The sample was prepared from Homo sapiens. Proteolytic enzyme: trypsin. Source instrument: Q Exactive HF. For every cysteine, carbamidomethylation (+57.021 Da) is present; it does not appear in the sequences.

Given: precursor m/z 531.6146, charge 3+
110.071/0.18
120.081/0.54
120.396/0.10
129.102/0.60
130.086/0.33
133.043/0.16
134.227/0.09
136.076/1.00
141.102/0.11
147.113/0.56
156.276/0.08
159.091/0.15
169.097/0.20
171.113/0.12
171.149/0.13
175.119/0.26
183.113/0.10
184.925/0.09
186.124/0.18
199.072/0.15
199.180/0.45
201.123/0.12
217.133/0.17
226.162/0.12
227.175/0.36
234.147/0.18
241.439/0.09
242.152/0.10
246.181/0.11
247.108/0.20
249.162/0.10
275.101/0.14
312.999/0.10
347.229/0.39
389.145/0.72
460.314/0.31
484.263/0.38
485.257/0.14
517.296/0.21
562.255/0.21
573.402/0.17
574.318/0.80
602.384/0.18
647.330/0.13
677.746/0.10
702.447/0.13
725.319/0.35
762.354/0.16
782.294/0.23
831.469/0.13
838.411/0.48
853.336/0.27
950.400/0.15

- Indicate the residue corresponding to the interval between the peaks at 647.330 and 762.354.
  The peaks are 115.024 apart, matching aspartate (D) with residue mass 115.027.

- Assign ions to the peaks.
  147.113,y1
347.229,y3
460.314,y4
573.402,y5
702.447,y6
831.469,y7
484.263,b4
647.330,b5
762.354,b6
129.102,y1-H2O
130.086,y1-NH3
120.081,b2-NH3^2
136.076,Y immonium

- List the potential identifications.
  VRNNYDEEIISLK
Posterior probability: 0.99
Next best: none

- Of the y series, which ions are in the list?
  y1, y3, y4, y5, y6 and y7.

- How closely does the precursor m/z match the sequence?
  By calculation the m/z is 531.6141, which means an error of +0.9 ppm.

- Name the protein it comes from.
  Desmoplakin (DSP, P15924), residues 1351 to 1363.